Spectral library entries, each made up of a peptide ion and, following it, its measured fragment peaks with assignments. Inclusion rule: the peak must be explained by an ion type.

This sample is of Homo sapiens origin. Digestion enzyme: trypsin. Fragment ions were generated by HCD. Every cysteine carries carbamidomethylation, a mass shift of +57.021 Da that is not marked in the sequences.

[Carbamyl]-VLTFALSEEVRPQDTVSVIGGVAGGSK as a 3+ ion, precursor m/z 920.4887
249.12/9 [TF internal]|256.17/35 [b2]|320.16/10 [TFA internal]
339.20/75 [b3-H2O]|348.19/20 [y4]|357.21/37 [b3]
373.21/14 [y9++]|419.22/24 [y5]|486.27/76 [b4-H2O]
504.28/31 [b4]|575.32/100 [b5]|632.34/66 [y8]
688.40/22 [b6]|736.39/17 [y16++]|745.42/43 [y9]
814.44/61 [y17++]|844.49/13 [y10]|863.98/30 [y18++]
928.49/27 [y19++]|931.52/58 [y11]|993.02/40 [y20++]
1027.53/14 [y21-H2O++]|1036.53/97 [y21++]|1093.08/77 [b20++]
1128.59/76 [y23++]|1131.64/17 [y13]|1202.13/52 [y24++]
1252.66/35 [y25++]|1288.69/46 [b11]|1309.19/19 [y26++]
1471.77/27 [y16]
How sure: very strong, 99%

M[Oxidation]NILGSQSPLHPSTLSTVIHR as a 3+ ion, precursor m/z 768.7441
110.07/15 [H immonium]|175.12/16 [y1]|198.09/14 [b2-CH4SO]
245.06/12 [b2-NH3]|262.09/74 [b2]|311.17/20 [b3-CH4SO]
347.18/15 [a3]|358.14/3 [b3-NH3]|375.17/100 [b3]
425.27/4 [y3]|488.25/5 [b4]|712.41/11 [y6]
760.37/3 [b7]|825.50/3 [y7]|908.99/11 [y17++]
965.53/9 [y18++]|966.03/13 [y18++ M+1]|1013.57/6 [y9]
1093.60/3 [y10-NH3]|1110.63/71 [y10]|1247.68/5 [y11]
1457.83/8 [y13]
How sure: very strong, 99%

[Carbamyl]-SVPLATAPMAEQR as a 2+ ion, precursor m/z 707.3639
169.10/2 [AP internal]|175.12/9 [y1]|183.15/57 [PL-CO internal]
211.14/45 [PL internal]|212.10/23 [b2-H2O]|230.11/7 [b2]
244.13/5 [ATA internal]|282.18/46 [PLA internal]|303.18/14 [y2]
327.17/16 [b3]|383.23/15 [PLAT internal]|440.25/9 [b4]
454.27/11 [PLATA internal]|511.29/5 [b5]|714.32/2 [y6-NH3]
731.35/100 [y6]|802.39/35 [y7]|903.44/62 [y8]
956.47/6 [y9-H2O]|974.47/57 [y9]|1087.56/13 [y10]
1166.60/2 [y11-H2O]|1184.61/25 [y11]
How sure: very strong, 99%

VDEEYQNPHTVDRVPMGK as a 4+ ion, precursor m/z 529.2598
110.07/18 [H immonium]|129.10/42 [y1-H2O]|130.09/14 [y1-NH3]
136.08/100 [Y immonium]|147.11/16 [y1]|187.11/55 [a2]
204.14/23 [y2]|215.10/63 [b2]|217.08/92 [DE-CO internal]
231.10/13 [EE-CO internal]|235.12/67 [PH internal]|241.08/24 [EE-H2O internal]
245.08/73 [DE internal]|259.09/11 [EE internal]|292.13/45 [YQ internal]
344.21/10 [y6++]|374.12/23 [DEE internal]|406.18/10 [YQN internal]
432.23/46 [y4]|501.78/15 [y9++]|561.30/49 [y10-H2O++]
570.31/61 [y10++]|609.83/25 [y11-H2O++]|610.33/32 [y11-H2O++ M+1]
618.84/76 [y11++]|667.34/18 [y12-NH3++]|675.86/33 [y12++]
730.88/17 [y13-H2O++]|731.38/45 [y13-NH3++]|739.89/17 [y13++]
740.39/20 [y13++ M+1]|802.43/18 [y7]|821.42/30 [y14++]
876.94/12 [y15-H2O++]|877.43/18 [y15-NH3++]|885.94/16 [y15++]
901.50/25 [y8]|984.54/20 [y9-H2O]|1002.55/59 [y9]
1236.66/22 [y11]
How sure: very strong, 99%

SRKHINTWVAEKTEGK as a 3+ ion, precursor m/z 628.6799
129.10/12 [y1-H2O]|159.09/9 [W immonium]|204.14/32 [y2]
311.70/8 [b5++]|315.17/7 [y3-H2O]|333.18/12 [y3]
360.20/8 [b6-NH3++]|372.24/9 [b3]|410.24/12 [b7-H2O++]
410.73/9 [b7-NH3++]|419.24/13 [b7++]|434.23/10 [y4]
503.28/23 [b8-H2O++]|503.77/24 [b8-NH3++]|509.29/8 [b4]
512.28/44 [b8++]|561.82/42 [b9++]|622.38/11 [b5]
622.68/32 [precursor-H2O+++]|623.01/52 [precursor-NH3+++]|691.37/26 [y6]
736.44/10 [b6]|762.41/100 [y7]|840.95/9 [b14++]
841.45/12 [b14++ M+1]|861.48/80 [y8]|1023.56/10 [b8]
1047.56/26 [y9]|1148.62/12 [y10]
How sure: very strong, 99%